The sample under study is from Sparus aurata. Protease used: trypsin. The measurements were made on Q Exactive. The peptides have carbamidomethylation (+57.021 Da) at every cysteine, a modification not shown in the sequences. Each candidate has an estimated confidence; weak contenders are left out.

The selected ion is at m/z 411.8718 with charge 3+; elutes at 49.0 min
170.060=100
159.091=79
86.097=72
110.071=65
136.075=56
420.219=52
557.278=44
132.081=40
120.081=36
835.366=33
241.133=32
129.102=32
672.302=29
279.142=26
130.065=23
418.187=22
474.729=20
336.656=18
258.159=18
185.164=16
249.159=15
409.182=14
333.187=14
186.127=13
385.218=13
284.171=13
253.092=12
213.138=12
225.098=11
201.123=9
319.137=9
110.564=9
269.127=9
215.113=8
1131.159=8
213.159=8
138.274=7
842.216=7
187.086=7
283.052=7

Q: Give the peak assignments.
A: immonium L/I at 86.097; immonium H at 110.071; immonium Y at 136.075; immonium W at 159.091; internal-VL-CO at 185.164; internal-VL at 213.159; y2-NH3 at 215.113; internal-HS at 225.098; internal-DH at 253.092; a2 at 258.159; y5 2+ at 279.142; y3 at 333.187; y6 2+ at 336.656; y7-H2O 2+ at 409.182; y7 2+ at 418.187; y4 at 420.219; y8 2+ at 474.729; y5 at 557.278; y6 at 672.302; y7 at 835.366

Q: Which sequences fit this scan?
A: WVLYDHSTGR 0.99

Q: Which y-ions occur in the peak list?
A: y3, y4, y5, y6, y7 and y8.